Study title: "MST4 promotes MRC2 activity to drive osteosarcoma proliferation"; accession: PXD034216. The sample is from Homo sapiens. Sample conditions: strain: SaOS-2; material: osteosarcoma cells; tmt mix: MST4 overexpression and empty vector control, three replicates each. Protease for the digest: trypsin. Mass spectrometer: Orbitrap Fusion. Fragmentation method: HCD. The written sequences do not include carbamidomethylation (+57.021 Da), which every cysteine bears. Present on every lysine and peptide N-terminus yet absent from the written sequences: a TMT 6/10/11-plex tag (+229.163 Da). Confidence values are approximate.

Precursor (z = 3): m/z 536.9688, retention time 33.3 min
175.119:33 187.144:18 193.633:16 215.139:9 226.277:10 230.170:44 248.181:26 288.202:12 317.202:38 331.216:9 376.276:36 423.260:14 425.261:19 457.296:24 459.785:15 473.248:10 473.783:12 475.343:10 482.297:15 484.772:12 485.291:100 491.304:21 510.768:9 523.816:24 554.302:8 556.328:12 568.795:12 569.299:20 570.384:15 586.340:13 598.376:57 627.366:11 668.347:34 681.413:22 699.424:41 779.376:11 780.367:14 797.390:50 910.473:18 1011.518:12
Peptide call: SPALTIENEHIR (prob. 0.99)
PTMs: only the fixed ones | Chemical formula: C67[13C]4H118N19[15N]O22 | Taxon: Homo sapiens | Neutral mass: 1607.885 Da | Specificity: one end was not made by the enzyme
Ion assignments: 175.119: y1; 187.144: internal-LT-CO; 215.139: internal-LT; 230.170: intact tag; 288.202: y2; 317.202: b1; 425.261: y3; 457.296: a3; 485.291: b3; 554.302: y4; 570.384: a4; 598.376: b4; 668.347: y5; 681.413: b5-H2O; 699.424: b5; 779.376: y6-H2O; 780.367: y6-NH3; 797.390: y6; 910.473: y7; 1011.518: y8